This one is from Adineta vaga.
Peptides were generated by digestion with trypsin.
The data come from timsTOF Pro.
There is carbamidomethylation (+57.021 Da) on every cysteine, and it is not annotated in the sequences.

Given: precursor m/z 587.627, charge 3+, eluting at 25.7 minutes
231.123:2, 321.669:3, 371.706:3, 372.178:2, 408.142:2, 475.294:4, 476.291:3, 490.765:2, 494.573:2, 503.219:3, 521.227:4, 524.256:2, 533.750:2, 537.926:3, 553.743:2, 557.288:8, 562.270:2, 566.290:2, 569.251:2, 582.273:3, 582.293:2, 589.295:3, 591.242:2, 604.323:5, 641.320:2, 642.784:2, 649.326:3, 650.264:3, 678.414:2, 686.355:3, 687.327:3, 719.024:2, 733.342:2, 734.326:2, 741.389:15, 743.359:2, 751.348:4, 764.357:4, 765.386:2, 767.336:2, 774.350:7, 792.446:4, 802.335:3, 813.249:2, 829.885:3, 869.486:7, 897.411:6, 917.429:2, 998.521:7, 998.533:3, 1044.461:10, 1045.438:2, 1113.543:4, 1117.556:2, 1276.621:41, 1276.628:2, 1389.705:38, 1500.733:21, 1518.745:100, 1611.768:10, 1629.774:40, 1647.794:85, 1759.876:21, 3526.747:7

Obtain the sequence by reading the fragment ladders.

The precursor's neutral mass is 1759.859 Da, given m/z 587.627 and charge 3+.

The y ions, taken from the C-terminus, build up from water plus a proton (19.018):
y ion 475.294: +456.276 = an unassigned stretch
y ion 604.323: +129.029 = E
y ion 741.389: +137.066 = H
y ion 869.486: +128.097 = K
y ion 998.521: +129.035 = E
y ion 1113.543: +115.022 = D
y ion 1276.621: +163.078 = Y
y ion 1389.705: +113.084 = L/I
y ion 1518.745: +129.040 = E
y ion 1647.794: +129.049 = E
Last y -> MH+ (whole peptide): 113.07 = L/I

Partial sequence: LEELYDEKHE<456.276>. Any L could be I.

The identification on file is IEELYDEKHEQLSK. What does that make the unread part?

456.276 = QLSK (calculated 456.270)
Its calculated mass is 1759.863 Da, and the precursor gives 1759.859.

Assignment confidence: 99%
Peaks accounted for: 372.178 b_3; 408.142 internal YDE; 475.294 y_4; 490.765 y_8-18(2+); 521.227 internal ELYD; 557.288 y_9(2+); 604.323 y_5; 686.355 y_11-18(2+); 741.389 y_6; 869.486 y_7; 998.521 y_8; 1113.543 y_9; 1276.621 y_10; 1389.705 y_11; 1500.733 y_12-18; 1518.745 y_12; 1629.774 y_13-18; 1647.794 y_13